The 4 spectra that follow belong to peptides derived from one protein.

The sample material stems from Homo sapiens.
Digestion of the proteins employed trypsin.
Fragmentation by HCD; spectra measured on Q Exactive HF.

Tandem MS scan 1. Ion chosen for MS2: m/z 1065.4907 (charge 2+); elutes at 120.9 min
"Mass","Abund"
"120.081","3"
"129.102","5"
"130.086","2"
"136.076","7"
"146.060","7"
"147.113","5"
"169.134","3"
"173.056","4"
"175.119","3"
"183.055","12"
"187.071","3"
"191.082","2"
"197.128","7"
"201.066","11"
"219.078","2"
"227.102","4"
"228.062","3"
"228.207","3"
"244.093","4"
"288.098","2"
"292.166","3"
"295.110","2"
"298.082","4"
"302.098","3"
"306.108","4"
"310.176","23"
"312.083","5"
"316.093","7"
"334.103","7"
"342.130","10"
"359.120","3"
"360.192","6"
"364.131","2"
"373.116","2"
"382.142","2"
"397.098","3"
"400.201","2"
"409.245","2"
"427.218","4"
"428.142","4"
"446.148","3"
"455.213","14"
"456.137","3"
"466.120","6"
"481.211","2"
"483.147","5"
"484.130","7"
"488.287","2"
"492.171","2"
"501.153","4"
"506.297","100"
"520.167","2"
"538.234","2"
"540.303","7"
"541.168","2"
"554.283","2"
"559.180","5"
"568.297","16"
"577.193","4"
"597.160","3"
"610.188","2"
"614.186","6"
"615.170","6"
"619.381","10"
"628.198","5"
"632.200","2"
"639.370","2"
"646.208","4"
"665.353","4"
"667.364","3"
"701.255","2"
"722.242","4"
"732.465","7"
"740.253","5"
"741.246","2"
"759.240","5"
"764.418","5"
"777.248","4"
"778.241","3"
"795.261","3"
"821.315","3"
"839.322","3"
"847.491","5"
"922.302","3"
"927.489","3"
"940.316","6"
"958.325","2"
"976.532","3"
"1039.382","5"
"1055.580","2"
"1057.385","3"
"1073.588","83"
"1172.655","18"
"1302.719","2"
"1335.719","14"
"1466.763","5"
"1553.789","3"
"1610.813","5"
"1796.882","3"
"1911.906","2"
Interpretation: W[+31.9898]DGEGSMYVPEDLLPVYK
How sure: 90%
Competing matches: none
Matched peaks: 506.297 y4, 1073.588 y9, 310.176 y2, 1172.655 y10, 568.297 int PEDLL, 455.213 int PEDL, 1335.719 y11, 619.381 y5, 342.130 int PED, 197.128 int VP, 136.076 Y immonium, 732.465 y6, 334.103 b2, 316.093 b2-H2O, 940.316 b8-H2O, 360.192 int YVP, 1466.763 y12, 147.113 y1, 559.180 b5-H2O, 847.491 y7, 1610.813 y14, 129.102 y1-H2O, 1039.382 b9-H2O, 577.193 b5, 646.208 b6-H2O, 665.353 int PEDLLP, 244.093 int GEG, 306.108 a2, 173.056 int DG, 777.248 b7-H2O, 227.102 int PE, 169.134 int VP-CO, 292.166 y2-H2O, 359.120 int DGEG, 1057.385 b9, 302.098 int DGE, 187.071 int GE, 1796.882 y16, 976.532 y8, 795.261 b7, 1553.789 y13, 130.086 y1-NH3, 958.325 b8, 191.082 a1, 295.110 int MY, 488.287 y4-H2O, 382.142 int SMY, 409.245 y3, 1911.906 y17, 520.167 b4, 492.171 a4, 1055.580 y9-H2O, 364.131 int SMY-H2O, 481.211 int SMYV, 219.078 int SM, 373.116 b3-H2O

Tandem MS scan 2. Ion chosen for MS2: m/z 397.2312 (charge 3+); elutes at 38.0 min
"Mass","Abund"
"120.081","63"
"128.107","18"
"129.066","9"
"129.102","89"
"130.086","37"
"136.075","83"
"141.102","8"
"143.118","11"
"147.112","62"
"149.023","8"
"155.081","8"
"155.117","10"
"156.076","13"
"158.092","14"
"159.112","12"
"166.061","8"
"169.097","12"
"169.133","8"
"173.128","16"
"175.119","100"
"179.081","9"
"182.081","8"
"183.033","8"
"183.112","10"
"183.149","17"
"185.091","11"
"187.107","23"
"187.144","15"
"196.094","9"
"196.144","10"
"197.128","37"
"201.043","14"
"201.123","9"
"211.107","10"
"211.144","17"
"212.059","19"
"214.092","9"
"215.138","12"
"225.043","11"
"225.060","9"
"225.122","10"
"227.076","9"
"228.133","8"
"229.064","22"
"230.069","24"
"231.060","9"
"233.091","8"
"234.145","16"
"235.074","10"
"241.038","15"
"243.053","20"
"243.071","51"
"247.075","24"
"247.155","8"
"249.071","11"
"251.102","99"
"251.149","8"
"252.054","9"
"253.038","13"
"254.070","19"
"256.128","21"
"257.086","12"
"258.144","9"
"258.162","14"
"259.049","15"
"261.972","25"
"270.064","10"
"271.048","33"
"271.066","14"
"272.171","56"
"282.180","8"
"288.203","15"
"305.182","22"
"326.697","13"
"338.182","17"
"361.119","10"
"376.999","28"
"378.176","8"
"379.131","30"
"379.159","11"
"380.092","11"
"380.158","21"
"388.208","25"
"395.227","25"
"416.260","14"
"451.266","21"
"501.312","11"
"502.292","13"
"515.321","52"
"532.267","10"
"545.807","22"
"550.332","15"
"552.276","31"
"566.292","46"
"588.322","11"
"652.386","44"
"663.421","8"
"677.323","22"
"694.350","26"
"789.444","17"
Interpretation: VSTLHHVLQR
How sure: 99%
Competing matches: none
Matched peaks: 175.119 y1, 652.386 y5, 395.227 y6^2+, 187.107 b2, 545.807 y9^2+, 338.182 b6^2+, 789.444 y6, 158.092 y1-NH3, 416.260 y3, 326.697 y5^2+, 502.292 y8^2+, 159.112 a2, 169.097 b2-H2O

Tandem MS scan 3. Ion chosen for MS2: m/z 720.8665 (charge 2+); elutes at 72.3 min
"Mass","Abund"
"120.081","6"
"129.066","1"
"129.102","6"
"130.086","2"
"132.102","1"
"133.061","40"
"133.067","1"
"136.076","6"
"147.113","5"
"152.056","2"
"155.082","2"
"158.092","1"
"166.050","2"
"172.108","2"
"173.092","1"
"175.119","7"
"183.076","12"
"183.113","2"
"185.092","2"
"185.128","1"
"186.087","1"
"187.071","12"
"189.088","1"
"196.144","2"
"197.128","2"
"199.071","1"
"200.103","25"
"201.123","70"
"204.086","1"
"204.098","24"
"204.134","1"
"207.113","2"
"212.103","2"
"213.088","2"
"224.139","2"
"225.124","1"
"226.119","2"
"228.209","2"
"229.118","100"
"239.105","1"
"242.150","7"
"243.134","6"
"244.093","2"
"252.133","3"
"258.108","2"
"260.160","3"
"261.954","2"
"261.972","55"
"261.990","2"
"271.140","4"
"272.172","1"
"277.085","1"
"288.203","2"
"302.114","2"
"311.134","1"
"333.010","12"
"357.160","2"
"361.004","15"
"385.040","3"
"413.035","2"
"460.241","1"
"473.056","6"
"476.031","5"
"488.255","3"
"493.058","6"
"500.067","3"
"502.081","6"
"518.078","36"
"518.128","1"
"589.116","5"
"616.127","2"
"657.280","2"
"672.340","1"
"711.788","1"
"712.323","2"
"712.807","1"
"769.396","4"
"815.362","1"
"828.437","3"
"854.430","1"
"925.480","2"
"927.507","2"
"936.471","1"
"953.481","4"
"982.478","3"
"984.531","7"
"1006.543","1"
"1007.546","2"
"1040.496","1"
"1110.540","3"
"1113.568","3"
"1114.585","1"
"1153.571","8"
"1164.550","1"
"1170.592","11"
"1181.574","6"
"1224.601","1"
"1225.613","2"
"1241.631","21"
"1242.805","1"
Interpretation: AQAGEGVRPSPMQL
How sure: 99%
Competing matches: none
Matched peaks: 200.103 b2, 1241.631 y12, 183.076 b2-NH3, 1170.592 y11, 1153.571 y11-NH3, 242.150 y2-H2O, 984.531 y9, 1181.574 b12, 243.134 y2-NH3, 271.140 b3, 769.396 b8, 953.481 b10, 828.437 y7, 488.255 y4, 260.160 y2, 1113.568 y10, 927.507 y8, 172.108 a2, 925.480 a10, 1225.613 y12-NH3 13C, 672.340 y6, 311.134 b4-NH3, 1224.601 y12-NH3, 132.102 y1, 1164.550 b12-NH3

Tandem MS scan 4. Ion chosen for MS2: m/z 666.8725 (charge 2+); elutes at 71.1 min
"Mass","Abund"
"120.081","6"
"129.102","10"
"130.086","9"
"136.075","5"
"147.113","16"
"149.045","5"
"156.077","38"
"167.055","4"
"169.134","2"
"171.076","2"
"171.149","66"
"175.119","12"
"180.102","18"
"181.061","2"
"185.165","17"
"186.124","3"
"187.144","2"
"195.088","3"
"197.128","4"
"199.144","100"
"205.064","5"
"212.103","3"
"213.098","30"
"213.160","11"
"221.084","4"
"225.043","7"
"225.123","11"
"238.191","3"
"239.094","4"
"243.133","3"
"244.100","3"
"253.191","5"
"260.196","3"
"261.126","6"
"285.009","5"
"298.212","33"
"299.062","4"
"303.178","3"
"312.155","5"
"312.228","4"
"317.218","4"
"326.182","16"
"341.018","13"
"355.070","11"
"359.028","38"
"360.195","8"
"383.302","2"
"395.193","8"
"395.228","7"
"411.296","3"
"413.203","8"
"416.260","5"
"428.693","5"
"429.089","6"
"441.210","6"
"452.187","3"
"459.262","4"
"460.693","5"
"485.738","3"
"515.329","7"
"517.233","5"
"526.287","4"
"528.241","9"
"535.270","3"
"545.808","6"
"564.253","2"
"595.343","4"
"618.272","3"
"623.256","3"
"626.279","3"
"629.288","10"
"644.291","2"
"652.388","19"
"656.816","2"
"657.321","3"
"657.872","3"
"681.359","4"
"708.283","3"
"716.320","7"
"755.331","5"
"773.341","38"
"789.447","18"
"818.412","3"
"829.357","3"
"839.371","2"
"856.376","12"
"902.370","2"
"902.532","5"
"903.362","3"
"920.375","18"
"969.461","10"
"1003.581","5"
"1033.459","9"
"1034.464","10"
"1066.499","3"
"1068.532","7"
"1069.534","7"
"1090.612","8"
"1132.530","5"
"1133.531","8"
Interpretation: [+42.0106]-TVSTLHHVLQR
How sure: 90%
Competing matches: none
Matched peaks: 652.388 y5, 789.447 y6, 175.119 y1, 225.123 b2-H2O, 413.203 b4-H2O, 1090.612 y9, 395.228 y6^2+, 515.329 y4, 545.808 y9^2+, 416.260 y3, 902.532 y7, 312.155 b3-H2O, 1003.581 y8, 595.343 y10^2+, 526.287 b5-H2O, 681.359 b6, 303.178 y2, 657.872 parent-H2O^2+, 243.133 b2, 818.412 b7

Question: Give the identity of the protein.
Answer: Pyridoxal kinase (PDXK, O00764).

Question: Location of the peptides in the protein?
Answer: WDGEGSMYVPEDLLPVYK (120-137), TVSTLHHVLQR (259-269), VSTLHHVLQR (260-269), AQAGEGVRPSPMQL (276-289).

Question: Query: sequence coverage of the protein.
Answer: Coverage 14% (43/312 residues).